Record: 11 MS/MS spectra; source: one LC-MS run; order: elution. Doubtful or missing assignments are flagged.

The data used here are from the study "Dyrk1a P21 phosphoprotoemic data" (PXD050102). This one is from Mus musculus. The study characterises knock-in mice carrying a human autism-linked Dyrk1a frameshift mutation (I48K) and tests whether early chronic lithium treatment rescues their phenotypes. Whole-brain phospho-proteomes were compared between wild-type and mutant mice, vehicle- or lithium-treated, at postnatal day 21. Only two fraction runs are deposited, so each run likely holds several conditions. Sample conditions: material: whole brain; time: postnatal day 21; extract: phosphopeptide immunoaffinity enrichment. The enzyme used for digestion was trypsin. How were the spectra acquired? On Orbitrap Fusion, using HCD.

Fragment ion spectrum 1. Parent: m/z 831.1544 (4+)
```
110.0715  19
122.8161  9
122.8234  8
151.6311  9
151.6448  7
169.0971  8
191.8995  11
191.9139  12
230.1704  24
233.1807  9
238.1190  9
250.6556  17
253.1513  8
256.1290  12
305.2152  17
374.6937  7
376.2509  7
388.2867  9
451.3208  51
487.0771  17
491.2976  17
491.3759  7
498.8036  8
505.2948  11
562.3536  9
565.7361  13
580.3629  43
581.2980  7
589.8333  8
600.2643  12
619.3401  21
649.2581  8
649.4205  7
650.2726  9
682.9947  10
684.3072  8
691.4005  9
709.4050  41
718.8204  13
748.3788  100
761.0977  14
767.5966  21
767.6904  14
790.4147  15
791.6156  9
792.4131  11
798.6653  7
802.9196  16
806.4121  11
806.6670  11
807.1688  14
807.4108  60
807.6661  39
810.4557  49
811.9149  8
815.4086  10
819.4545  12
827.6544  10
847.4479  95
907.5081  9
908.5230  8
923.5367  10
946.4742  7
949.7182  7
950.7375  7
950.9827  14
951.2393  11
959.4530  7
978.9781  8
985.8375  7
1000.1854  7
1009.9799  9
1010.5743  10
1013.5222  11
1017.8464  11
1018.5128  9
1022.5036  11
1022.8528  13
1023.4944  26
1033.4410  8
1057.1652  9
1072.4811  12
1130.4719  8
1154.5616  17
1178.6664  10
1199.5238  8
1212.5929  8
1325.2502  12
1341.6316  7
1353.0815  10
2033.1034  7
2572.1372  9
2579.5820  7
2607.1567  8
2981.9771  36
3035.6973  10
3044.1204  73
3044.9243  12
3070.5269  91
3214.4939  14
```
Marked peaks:
ion	m/z
immonium H	110.0715
internal-PAS-18	238.1190
internal-PAS	256.1290
intact tag	305.2152
b1	376.2509
y1	451.3208
b2	505.2948
y2-18	562.3536
y2	580.3629
y8^2	589.8333
b3	619.3401
y3-18	691.4005
y3	709.4050
b4	748.3788
precursor-98^4	806.6670
y4	810.4557
b13-98^2	815.4086
a5	819.4545
b5	847.4479
y5	923.5367
b16-98^2	959.4530
y6	1010.5743
b7-98	1013.5222
b17-98^2	1023.4944
b17^2	1072.4811
y8	1178.6664
Peptide call: [TMTpro]-AENEVPS[Phospho]PASSHHSSNQPASLTEEK[TMTpro] 80% or [TMTpro]-AENEVPSPASS[Phospho]HHSSNQPASLTEEK[TMTpro] 5% or [TMTpro]-AENEVPSPAS[Phospho]SHHSSNQPASLTEEK[TMTpro] 5%
The fragments leave the site open.
Neutral mass: 3320.588 Da

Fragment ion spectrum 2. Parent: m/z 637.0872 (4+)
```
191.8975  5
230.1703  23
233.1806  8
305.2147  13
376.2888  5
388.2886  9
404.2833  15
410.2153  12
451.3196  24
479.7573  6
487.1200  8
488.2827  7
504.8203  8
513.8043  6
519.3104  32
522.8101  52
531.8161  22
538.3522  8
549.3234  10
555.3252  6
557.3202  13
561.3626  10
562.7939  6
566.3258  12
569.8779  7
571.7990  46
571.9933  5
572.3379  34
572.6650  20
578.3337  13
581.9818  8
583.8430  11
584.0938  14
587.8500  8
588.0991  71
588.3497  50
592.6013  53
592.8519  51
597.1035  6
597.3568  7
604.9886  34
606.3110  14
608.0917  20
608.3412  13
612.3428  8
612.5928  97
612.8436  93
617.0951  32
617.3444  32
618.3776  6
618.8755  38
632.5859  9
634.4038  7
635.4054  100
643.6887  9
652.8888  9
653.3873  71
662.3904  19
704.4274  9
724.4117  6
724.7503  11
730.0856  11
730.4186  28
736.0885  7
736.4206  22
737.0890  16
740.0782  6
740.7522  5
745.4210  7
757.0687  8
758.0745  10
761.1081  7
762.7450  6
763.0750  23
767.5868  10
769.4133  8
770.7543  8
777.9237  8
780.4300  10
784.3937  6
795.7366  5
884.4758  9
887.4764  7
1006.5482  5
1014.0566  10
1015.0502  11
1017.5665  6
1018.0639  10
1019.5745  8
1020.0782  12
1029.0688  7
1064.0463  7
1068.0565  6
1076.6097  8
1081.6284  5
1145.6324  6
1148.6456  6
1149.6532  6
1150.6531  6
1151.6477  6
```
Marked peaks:
ion	m/z
intact tag	305.2147
a1	376.2888
b1	404.2833
y1	451.3196
y5^2	479.7573
b4^2	504.8203
b2	519.3104
y7-98^2	522.8101
y2	538.3522
b5^2	561.3626
y7-18^2	562.7939
y7^2	571.7990
b10^3	581.9818
y8-98^2	606.3110
precursor-98^4	612.5928
precursor-98^4+i	612.8436
y3-17	618.3776
b6^2	618.8755
precursor-18^4	632.5859
y3	635.4054
b7-98^2	653.3873
y4-98	704.4274
y4-18	784.3937
Peptide call: [TMTpro]-VDGK[TMTpro]LDS[Phospho]PSRS[Phospho]PSK[TMTpro] 95%
Neutral mass: 2544.320 Da; Residues the ladder does not order: G3-K4, P8-S9

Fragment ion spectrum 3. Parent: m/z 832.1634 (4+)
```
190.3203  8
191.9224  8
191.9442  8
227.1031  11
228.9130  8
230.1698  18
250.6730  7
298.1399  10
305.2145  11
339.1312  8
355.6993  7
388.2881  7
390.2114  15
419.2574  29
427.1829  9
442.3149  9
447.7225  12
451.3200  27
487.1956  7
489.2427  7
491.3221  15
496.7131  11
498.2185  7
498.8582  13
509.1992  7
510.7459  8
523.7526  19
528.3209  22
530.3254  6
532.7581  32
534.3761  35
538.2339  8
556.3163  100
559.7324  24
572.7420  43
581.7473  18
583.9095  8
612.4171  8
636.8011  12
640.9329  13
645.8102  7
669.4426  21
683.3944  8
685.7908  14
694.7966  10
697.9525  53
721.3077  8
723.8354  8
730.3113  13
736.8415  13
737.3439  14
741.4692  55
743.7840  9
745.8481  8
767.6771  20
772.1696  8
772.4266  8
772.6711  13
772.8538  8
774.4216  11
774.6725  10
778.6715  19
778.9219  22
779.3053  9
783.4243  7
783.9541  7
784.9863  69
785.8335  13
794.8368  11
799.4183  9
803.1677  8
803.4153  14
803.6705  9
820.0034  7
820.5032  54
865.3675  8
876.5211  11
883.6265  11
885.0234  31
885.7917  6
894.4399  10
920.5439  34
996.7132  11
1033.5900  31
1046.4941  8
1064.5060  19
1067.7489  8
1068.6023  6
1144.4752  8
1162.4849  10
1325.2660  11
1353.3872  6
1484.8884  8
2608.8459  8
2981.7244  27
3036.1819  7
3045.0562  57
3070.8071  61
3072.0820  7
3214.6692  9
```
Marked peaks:
ion	m/z
internal-PE	227.1031
internal-PEA	298.1399
intact tag	305.2145
b4^2	355.6993
b5-98^2	390.2114
b1	419.2574
internal-PEAE	427.1829
y2^2	442.3149
b6-98^2	447.7225
y1	451.3200
b6^2	496.7131
internal-PEAEA	498.2185
y3^2	498.8582
a2	528.3209
y4^2	534.3761
b7-18^2	538.2339
b2	556.3163
b8-98^2	581.7473
y5^2	583.9095
y6^2	612.4171
y7^2	640.9329
y8^2	669.4426
b10-98^2	694.7966
y9^2	697.9525
b11-98^2	730.3113
y10^2	741.4692
b10^2	743.7840
b11^2	779.3053
y11^2	784.9863
b12-98^2	794.8368
y12^2	820.5032
y2	883.6265
y13^2	885.0234
b6-98	894.4399
y14^2	920.5439
y3	996.7132
y16^2	1033.5900
y4	1067.7489
b8-98	1162.4849
Peptide call: [TMTpro]-NHPGS[Phospho]DTS[Phospho]PEAEASSGGGGVALK[TMTpro]K[TMTpro] 60% or [TMTpro]-NHPGS[Phospho]DT[Phospho]SPEAEASSGGGGVALK[TMTpro]K[TMTpro] 40%
The fragments leave the site open.
Neutral mass: 3324.624 Da

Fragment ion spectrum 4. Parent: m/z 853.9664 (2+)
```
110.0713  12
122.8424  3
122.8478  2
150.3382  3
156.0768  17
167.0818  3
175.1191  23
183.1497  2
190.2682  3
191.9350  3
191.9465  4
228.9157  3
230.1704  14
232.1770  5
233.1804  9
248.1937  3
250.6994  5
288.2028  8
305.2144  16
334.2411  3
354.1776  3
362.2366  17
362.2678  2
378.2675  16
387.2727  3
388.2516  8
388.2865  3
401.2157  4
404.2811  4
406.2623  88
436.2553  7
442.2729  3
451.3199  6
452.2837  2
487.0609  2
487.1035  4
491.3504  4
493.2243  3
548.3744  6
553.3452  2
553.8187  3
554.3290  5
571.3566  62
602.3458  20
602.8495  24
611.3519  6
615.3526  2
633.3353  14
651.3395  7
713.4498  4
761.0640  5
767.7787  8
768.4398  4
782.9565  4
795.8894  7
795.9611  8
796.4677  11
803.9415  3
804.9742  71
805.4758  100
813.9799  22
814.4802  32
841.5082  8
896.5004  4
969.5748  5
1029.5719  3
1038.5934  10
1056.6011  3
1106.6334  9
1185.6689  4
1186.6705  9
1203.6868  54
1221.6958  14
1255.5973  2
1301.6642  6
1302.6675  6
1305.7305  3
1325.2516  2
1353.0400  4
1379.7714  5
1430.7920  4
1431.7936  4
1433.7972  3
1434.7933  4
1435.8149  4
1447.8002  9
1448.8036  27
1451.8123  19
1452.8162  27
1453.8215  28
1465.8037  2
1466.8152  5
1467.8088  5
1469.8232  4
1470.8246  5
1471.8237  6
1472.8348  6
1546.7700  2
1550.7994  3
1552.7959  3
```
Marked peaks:
ion	m/z
y1	175.1191
y2	288.2028
intact tag	305.2144
a1	378.2675
y3	387.2727
b1	406.2623
internal-PPLQ	436.2553
y5-18	553.3452
y10-98^2	553.8187
y5-17	554.3290
y5	571.3566
y11-98^2	602.3458
y11-98^2+i	602.8495
y11^2	651.3395
b4	713.4498
y7-98	768.4398
precursor-98^2	804.9742
precursor-98^2+i	805.4758
b5	841.5082
y8-98	896.5004
b6	969.5748
b7-98	1038.5934
y10-98	1106.6334
y11-98	1203.6868
y11	1301.6642
y11+i	1302.6675
Peptide call: [TMTpro]-TPPLQQS[Phospho]PSVIR 99%
Neutral mass: 1705.918 Da; Residues the ladder does not order: P2-L4, P8-S9

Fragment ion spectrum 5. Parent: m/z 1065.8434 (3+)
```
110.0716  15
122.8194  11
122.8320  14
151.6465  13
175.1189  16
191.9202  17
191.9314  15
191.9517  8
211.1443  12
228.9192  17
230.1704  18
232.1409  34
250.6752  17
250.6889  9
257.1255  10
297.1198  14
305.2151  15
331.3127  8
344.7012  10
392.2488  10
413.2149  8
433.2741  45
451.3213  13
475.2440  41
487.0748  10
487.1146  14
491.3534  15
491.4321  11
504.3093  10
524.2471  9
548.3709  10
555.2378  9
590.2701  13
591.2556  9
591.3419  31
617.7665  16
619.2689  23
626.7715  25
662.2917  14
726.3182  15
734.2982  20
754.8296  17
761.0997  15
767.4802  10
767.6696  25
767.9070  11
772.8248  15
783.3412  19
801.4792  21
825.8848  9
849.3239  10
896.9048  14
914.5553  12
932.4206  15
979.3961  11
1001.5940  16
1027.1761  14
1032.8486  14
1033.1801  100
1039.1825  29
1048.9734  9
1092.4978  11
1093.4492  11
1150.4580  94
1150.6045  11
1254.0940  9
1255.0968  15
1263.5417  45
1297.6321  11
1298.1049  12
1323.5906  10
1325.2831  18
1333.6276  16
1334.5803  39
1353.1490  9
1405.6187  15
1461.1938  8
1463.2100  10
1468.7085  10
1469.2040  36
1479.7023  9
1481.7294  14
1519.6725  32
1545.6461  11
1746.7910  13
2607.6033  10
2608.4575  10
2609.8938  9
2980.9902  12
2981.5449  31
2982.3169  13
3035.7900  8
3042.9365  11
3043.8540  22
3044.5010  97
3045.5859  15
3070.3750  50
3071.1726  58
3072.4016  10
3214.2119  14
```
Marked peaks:
ion	m/z
y1	175.1189
y2	232.1409
intact tag	305.2151
b1	433.2741
b2	504.3093
b3	591.3419
y5	619.2689
y6	734.2982
y13-98^2	772.8248
b5	801.4792
y7	849.3239
b6	914.5553
b7	1001.5940
precursor-98^3	1033.1801
y18-98^2	1048.9734
y19-98^2	1092.4978
y22-98^2	1254.0940
Peptide call: [TMTpro]-QASPLISPLLNDQAC[Carbamidomethyl]PRT[Phospho]DDEEEGR 95%
Neutral mass: 3194.508 Da; Residues the ladder does not order: P4-L5, P8-T18

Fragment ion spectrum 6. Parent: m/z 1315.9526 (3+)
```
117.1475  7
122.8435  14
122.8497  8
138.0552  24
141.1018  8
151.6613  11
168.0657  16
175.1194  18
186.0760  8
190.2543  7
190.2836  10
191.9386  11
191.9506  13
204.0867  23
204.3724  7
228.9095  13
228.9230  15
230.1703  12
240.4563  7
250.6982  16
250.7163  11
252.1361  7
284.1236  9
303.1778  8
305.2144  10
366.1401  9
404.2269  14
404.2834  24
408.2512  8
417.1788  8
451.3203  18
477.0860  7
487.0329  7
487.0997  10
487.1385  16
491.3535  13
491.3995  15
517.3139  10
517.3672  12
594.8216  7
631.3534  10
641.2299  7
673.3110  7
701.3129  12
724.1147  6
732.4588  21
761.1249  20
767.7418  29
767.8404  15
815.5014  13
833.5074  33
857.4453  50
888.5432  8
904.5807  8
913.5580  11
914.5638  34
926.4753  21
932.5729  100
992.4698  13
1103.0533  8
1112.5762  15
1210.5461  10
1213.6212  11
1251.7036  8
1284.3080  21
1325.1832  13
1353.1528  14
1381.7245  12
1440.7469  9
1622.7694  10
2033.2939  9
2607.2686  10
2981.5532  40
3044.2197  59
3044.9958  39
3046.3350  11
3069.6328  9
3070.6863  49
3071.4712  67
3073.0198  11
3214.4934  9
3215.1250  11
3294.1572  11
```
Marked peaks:
ion	m/z
y1	175.1194
internal-PAD	284.1236
y2	303.1778
intact tag	305.2144
y3	404.2269
b1	404.2834
y4	517.3139
b2	517.3672
y5	631.3534
b4	732.4588
b5-18	815.5014
b5	833.5074
y7	857.4453
a6	904.5807
b6-18	914.5638
y8-98	926.4753
b6	932.5729
y10-98	1112.5762
y10	1210.5461
y11-98	1213.6212
Peptide call: [TMTpro]-VLSQTVPSSGTNGVSM[Oxidation]PADC[Carbamidomethyl]TGPATSVS[Phospho]PENLTQR 90%
Neutral mass: 3944.836 Da; Residues the ladder does not order: S3-Q4, P7-T25, S26-S28, P29-E30

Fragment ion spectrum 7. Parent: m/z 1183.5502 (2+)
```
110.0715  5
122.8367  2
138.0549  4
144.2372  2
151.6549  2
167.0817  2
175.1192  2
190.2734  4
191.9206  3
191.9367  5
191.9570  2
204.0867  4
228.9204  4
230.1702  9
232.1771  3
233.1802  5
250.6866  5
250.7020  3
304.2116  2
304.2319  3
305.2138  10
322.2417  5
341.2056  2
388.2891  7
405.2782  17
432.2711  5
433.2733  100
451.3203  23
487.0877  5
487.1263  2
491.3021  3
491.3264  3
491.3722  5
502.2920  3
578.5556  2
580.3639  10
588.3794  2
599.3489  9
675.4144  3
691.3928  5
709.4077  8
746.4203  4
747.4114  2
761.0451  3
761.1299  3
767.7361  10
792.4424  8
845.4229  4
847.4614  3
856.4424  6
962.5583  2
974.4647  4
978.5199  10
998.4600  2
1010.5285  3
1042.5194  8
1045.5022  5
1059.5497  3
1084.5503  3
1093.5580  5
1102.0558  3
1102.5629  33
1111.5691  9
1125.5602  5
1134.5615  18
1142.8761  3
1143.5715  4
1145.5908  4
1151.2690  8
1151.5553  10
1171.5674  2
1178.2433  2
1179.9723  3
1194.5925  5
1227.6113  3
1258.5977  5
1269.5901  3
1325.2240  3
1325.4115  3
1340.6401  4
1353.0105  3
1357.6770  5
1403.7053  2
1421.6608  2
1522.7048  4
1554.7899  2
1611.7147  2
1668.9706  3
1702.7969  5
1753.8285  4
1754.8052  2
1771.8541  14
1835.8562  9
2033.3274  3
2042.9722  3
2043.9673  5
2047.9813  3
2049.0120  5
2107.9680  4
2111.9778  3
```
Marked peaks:
ion	m/z
intact tag	305.2138
a1	405.2782
b1	433.2733
y1	451.3203
y2	580.3639
b3-98	599.3489
y3-18	691.3928
y3	709.4077
b4-98	746.4203
y4-64	792.4424
b5-98	847.4614
y4	856.4424
y5-64	978.5199
b6-98	1010.5285
y5	1042.5194
precursor-98^2	1134.5615
precursor-64^2	1151.5553
y6	1171.5674
y7-64	1194.5925
y7	1258.5977
y8	1421.6608
y9	1522.7048
y12-98	1835.8562
Peptide call: [TMTpro]-QPS[Phospho]FTYSEWM[Oxidation]EEK[TMTpro] 95% or [TMTpro]-QPSFT[Phospho]YSEWM[Oxidation]EEK[TMTpro] 5%
The fragments leave the site open.
Neutral mass: 2365.086 Da; Residues the ladder does not order: P2-F4

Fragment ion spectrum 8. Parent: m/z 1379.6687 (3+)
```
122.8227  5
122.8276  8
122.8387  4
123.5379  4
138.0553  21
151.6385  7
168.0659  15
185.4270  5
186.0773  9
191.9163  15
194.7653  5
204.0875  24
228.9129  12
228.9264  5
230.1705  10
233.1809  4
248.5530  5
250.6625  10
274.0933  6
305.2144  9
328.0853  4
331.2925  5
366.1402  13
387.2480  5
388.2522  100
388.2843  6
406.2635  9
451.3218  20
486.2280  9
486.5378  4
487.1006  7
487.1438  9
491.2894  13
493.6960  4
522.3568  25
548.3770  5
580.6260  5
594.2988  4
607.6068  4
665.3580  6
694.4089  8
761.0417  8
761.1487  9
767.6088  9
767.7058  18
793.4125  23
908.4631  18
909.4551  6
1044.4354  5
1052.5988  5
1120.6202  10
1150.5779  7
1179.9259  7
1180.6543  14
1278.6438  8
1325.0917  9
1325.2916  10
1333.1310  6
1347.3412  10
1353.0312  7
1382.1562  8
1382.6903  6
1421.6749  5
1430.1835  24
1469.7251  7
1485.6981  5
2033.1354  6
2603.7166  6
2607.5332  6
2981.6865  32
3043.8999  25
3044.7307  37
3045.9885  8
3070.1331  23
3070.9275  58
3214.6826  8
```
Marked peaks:
ion	m/z
intact tag	305.2144
y1	451.3218
b1	486.2280
y2	522.3568
internal-PPLDEL	665.3580
y4	694.4089
b4	793.4125
b7-98	1052.5988
y8	1120.6202
b7	1150.5779
b8-98	1180.6543
b8	1278.6438
y22^2	1333.1310
y24-17^2	1421.6749
y24^2	1430.1835
y25-17^2	1485.6981
Peptide call: [TMTpro]-T[Phospho]PPLDELQPPPYQDDSGSPHLSC[Carbamidomethyl]TPSEIGDAK[TMTpro] 90%
Neutral mass: 4135.984 Da; Residues the ladder does not order: P2-L4, D5-L7, P11-T24, P25-I28, G29-D30

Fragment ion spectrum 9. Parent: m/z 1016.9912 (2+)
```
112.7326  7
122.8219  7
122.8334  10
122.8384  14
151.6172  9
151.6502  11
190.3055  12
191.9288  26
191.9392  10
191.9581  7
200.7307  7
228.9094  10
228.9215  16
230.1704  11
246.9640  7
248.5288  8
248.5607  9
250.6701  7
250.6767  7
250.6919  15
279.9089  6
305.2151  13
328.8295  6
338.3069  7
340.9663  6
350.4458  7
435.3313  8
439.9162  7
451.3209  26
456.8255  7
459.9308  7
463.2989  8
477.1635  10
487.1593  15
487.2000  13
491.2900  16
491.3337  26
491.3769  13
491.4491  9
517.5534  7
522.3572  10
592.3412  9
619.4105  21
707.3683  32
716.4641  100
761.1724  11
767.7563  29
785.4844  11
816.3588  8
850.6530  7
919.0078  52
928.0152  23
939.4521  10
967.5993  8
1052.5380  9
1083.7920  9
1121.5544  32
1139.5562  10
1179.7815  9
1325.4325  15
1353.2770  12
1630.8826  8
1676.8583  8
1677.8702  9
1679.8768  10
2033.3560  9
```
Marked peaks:
ion	m/z
intact tag	305.2151
y1	451.3209
a1	463.2989
b1	491.2900
y2	522.3572
b2	592.3412
y3	619.4105
b3	707.3683
y4	716.4641
y5-98	785.4844
b5-98	939.4521
b6-98	1052.5380
Peptide call: [TMTpro]-WTDYS[Phospho]LS[Phospho]PPAK[TMTpro] 99%
Neutral mass: 2031.968 Da; Residues the ladder does not order: Y4-S7

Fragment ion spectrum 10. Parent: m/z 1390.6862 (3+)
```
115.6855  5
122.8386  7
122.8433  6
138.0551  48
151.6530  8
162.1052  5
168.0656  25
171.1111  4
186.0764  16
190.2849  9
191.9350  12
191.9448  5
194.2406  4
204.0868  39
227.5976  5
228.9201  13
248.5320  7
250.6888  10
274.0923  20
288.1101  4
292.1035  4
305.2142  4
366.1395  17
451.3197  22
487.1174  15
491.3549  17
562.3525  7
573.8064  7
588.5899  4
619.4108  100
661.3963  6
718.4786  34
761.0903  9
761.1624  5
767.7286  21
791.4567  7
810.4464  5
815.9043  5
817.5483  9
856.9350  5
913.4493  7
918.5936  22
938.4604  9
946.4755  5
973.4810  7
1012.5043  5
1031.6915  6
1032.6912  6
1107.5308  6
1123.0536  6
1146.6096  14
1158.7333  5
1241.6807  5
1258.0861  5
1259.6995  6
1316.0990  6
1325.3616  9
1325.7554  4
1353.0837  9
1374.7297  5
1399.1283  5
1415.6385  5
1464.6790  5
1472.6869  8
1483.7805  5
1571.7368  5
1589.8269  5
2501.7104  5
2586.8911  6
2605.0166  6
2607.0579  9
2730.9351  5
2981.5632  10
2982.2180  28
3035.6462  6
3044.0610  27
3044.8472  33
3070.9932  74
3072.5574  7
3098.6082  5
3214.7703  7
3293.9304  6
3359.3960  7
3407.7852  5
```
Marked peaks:
ion	m/z
intact tag	305.2142
y1	451.3197
b7^2	573.8064
y3	619.4108
b3	661.3963
y4	718.4786
y5	817.5483
y6	918.5936
b15-17^2	973.4810
b7	1146.6096
b8-18	1241.6807
b8	1259.6995
y23^2	1399.1283
Peptide call: [TMTpro]-RAEQIEDINNTGTESAS[Phospho]EEGDDS[Phospho]LLITVVPAK[TMTpro] 30% or [TMTpro]-RAEQIEDINNTGTES[Phospho]ASEEGDDS[Phospho]LLITVVPAK[TMTpro] 20% or [TMTpro]-RAEQIEDINNTGTES[Phospho]AS[Phospho]EEGDDSLLITVVPAK[TMTpro] 15%
The fragments leave the site open.
Neutral mass: 4169.037 Da

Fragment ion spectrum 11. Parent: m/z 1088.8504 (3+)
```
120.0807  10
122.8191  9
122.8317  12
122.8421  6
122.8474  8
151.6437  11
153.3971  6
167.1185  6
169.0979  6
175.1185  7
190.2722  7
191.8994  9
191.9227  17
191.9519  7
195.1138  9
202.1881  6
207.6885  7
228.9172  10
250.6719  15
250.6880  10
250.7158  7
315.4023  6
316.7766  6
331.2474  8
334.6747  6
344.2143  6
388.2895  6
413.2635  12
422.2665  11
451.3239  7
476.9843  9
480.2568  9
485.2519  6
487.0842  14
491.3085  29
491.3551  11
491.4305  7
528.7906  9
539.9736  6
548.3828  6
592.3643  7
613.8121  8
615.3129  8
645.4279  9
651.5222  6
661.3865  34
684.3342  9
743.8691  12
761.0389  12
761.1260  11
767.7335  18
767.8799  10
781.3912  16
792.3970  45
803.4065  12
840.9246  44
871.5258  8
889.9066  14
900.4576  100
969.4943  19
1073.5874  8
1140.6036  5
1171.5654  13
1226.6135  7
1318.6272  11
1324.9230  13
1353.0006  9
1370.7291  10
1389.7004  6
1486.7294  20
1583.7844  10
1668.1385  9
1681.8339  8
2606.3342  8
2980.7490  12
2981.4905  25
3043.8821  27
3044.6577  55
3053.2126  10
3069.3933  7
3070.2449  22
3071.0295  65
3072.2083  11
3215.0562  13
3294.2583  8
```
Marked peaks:
ion	m/z
immonium F	120.0807
y1	175.1185
y4	480.2568
y9-98^2	485.2519
b2	491.3085
b3	592.3643
y12-98^2	613.8121
internal-PPYSAV	615.3129
b4-98	661.3865
y14-98^2	743.8691
y15-98^2	792.3970
y7	803.4065
y16-98^2	840.9246
b6-98	871.5258
y16^2	889.9066
y8	900.4576
b6	969.4943
b8-98	1073.5874
b8	1171.5654
y12-98	1226.6135
b9	1318.6272
y13-98	1389.7004
b11	1486.7294
b12	1583.7844
Peptide call: [TMTpro]-SVTS[Phospho]PISDFPAPPPYSAVS[Phospho]PPPEAFSR 80% or [TMTpro]-SVTS[Phospho]PISDFPAPPPYS[Phospho]AVSPPPEAFSR 15%
The fragments leave the site open.
Neutral mass: 3263.529 Da